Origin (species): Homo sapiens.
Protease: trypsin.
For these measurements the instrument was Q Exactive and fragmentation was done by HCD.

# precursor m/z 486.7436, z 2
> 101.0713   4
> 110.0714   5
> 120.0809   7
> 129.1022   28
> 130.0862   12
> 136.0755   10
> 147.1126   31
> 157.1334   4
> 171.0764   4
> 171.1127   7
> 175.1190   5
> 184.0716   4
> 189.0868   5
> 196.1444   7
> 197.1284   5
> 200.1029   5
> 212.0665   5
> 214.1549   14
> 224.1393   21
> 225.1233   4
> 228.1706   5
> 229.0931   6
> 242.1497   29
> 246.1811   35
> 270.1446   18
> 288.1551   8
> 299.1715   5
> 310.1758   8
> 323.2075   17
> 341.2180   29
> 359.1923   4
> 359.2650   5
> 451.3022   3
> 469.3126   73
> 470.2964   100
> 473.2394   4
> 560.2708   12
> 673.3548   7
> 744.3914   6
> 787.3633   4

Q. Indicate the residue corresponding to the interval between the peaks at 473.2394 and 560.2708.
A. Delta = 87.0314; match: serine (S) (residue mass 87.0320).

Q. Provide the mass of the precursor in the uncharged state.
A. 971.473 Da, obtained as 2 × (m/z − 1.00728).

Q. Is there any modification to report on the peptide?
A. No, nothing to report.

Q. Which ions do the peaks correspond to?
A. y1 +K (147.1126), y2 +Y (310.1758), y3 +Y (473.2394), y4 +S (560.2708), y5 +L (673.3548), y6 +A (744.3914), b2 +NN (229.0931), y1-H2O (129.1022), y1-NH3 (130.0862), b2-NH3 (212.0665), immonium Y (136.0755)

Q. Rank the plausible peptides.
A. NNALSYYK, 0.99

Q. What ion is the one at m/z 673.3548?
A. mz=673.3548; ion=y5; description=the last 5 residues (LSYYK), charge 1+

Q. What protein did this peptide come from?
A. Ceramide transfer protein (CERT1, Q9Y5P4), residues 49 to 56.